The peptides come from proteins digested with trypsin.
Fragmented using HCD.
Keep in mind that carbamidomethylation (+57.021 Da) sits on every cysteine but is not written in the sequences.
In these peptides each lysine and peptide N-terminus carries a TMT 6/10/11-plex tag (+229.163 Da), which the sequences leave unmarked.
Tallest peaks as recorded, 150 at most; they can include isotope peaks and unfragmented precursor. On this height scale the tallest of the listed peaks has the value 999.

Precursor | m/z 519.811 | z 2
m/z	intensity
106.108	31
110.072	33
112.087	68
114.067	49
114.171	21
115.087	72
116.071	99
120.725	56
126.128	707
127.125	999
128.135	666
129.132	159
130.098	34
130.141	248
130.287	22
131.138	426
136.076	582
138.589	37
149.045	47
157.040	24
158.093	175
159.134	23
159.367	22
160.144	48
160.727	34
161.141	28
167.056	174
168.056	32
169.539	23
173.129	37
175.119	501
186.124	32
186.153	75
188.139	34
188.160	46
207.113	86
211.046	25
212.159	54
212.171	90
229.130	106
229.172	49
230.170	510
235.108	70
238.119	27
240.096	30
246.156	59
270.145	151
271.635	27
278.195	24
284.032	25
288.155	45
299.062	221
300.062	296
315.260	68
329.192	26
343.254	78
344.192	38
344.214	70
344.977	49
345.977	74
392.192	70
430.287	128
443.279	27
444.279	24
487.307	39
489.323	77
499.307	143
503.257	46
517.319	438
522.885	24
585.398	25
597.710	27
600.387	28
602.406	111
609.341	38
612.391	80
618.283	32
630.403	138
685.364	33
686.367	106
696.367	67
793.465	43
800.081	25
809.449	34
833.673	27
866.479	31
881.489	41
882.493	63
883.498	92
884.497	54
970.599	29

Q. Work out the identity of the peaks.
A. 112.087 immonium R-NH3, 126.128 reporter ion, 127.125 reporter ion, 128.135 reporter ion, 129.132 reporter ion, 130.141 reporter ion, 131.138 reporter ion, 136.076 immonium Y, 158.093 y1-NH3, 175.119 y1, 207.113 internal YA-CO, 229.130 y2-NH3, 230.170 whole tag, 235.108 internal YA, 246.156 y2, 270.145 internal SSI-H2O, 288.155 internal SSI, 315.260 a1, 343.254 b1, 392.192 y3-NH3, 430.287 b2, 489.323 a3, 499.307 b3-H2O, 517.319 b3, 602.406 a4, 609.341 y5, 612.391 b4-H2O, 630.403 b4, 696.367 y6, 793.465 b5

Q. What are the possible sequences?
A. ISSIYAR
Confidence in the match: very high, 99%

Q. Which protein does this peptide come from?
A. Structural maintenance of chromosomes protein 1A (SMC1A, Q14683), residues 969 to 975.

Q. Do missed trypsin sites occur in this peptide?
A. None present.

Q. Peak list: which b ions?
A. b1, b2, b3, b4 and b5.